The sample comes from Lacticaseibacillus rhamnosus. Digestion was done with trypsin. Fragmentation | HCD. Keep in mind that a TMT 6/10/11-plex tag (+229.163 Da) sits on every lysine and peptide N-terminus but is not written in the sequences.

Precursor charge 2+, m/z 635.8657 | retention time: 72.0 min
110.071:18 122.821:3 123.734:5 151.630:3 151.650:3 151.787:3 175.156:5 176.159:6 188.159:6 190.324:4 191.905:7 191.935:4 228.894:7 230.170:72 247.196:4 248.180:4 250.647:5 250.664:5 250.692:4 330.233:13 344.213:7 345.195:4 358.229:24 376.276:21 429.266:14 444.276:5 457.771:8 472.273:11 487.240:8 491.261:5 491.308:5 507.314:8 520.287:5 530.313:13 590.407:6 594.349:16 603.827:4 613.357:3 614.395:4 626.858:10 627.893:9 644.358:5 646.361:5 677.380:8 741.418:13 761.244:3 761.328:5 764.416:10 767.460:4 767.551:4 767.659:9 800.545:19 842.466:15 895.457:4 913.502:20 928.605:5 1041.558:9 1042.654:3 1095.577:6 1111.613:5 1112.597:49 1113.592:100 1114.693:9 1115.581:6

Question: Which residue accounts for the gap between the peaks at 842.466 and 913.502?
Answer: The step is 71.036; alanine (A) has residue mass 71.037 and matches it.

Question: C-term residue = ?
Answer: K = lysine.

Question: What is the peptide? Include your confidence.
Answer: QATFSMK 0.99

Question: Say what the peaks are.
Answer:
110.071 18 n/a
122.821 3 n/a
123.734 5 n/a
151.630 3 n/a
151.650 3 n/a
151.787 3 n/a
175.156 5 n/a
176.159 6 n/a
188.159 6 n/a
190.324 4 n/a
191.905 7 n/a
191.935 4 n/a
228.894 7 n/a
230.170 72 cleaved tag
247.196 4 n/a
248.180 4 n/a
250.647 5 n/a
250.664 5 n/a
250.692 4 n/a
330.233 13 a1
344.213 7 n/a
345.195 4 n/a
358.229 24 b1
376.276 21 y1
429.266 14 b2
444.276 5 n/a
457.771 8 n/a
472.273 11 n/a
487.240 8 n/a
491.261 5 n/a
491.308 5 n/a
507.314 8 y2
520.287 5 n/a
530.313 13 b3
590.407 6 n/a
594.349 16 y3
603.827 4 n/a
613.357 3 n/a
614.395 4 n/a
626.858 10 prec-H2O++
627.893 9 n/a
644.358 5 n/a
646.361 5 n/a
677.380 8 b4
741.418 13 y4
761.244 3 n/a
761.328 5 n/a
764.416 10 b5
767.460 4 n/a
767.551 4 n/a
767.659 9 n/a
800.545 19 n/a
842.466 15 y5
895.457 4 b6
913.502 20 y6
928.605 5 n/a
1041.558 9 n/a
1042.654 3 n/a
1095.577 6 n/a
1111.613 5 n/a
1112.597 49 n/a
1113.592 100 n/a
1114.693 9 n/a
1115.581 6 n/a